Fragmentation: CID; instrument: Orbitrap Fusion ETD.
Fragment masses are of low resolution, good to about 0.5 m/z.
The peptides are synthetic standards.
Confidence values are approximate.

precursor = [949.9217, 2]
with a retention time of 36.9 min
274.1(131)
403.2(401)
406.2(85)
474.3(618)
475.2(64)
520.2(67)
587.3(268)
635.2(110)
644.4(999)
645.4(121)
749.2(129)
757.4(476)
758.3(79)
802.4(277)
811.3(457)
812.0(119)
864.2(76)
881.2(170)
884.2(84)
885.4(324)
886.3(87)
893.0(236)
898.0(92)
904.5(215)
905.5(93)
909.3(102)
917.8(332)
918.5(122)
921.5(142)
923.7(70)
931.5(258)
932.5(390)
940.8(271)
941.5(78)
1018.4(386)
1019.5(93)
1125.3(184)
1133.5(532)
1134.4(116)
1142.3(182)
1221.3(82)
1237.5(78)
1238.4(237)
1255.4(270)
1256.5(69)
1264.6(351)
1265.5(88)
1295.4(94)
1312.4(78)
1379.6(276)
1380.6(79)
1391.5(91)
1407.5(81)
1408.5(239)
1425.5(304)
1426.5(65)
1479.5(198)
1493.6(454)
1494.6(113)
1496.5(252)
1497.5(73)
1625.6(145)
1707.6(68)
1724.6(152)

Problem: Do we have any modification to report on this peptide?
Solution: Yes. Modification(s): oxidation on M9.

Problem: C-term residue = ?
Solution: It is arginine (R).

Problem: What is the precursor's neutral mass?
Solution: Using (m/z − 1.00728) × 2, the mass is 1897.829 Da.

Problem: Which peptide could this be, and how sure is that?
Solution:
  NYQNDMDNM[+15.9949]LGLAEVR [almost certain]

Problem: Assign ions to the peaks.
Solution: [(274.1, "y2"), (403.2, "y3"), (406.2, "b3"), (474.3, "y4"), (475.2, "y4 iso1"), (520.2, "b4"), (587.3, "y5"), (635.2, "b5"), (644.4, "y6"), (645.4, "y6 iso1"), (749.2, "b6-NH3"), (757.4, "y7"), (758.3, "y7 iso1"), (802.4, "y14-H2O++"), (811.3, "y14++"), (864.2, "b7-NH3"), (881.2, "b7"), (893.0, "y15++"), (904.5, "y8"), (905.5, "y8 iso1"), (940.8, "parent-H2O++"), (1018.4, "y9"), (1019.5, "y9 iso1"), (1125.3, "b9-NH3"), (1133.5, "y10"), (1134.4, "y10 iso1"), (1142.3, "b9"), (1237.5, "b10-H2O"), (1238.4, "b10-NH3"), (1255.4, "b10"), (1256.5, "b10 iso1"), (1264.6, "y11"), (1265.5, "y11 iso1"), (1295.4, "b11-NH3"), (1312.4, "b11"), (1379.6, "y12"), (1380.6, "y12 iso1"), (1407.5, "b12-H2O"), (1408.5, "b12-NH3"), (1425.5, "b12"), (1426.5, "b12 iso1"), (1479.5, "b13-NH3"), (1493.6, "y13"), (1494.6, "y13 iso1"), (1496.5, "b13"), (1497.5, "b13 iso1"), (1625.6, "b14"), (1707.6, "b15-NH3"), (1724.6, "b15")]

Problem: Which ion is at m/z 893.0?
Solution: The ion y15++ gives the peak at m/z 893.0; it corresponds to the last 15 residues (YQNDMDNMLGLAEVR), charge 2+.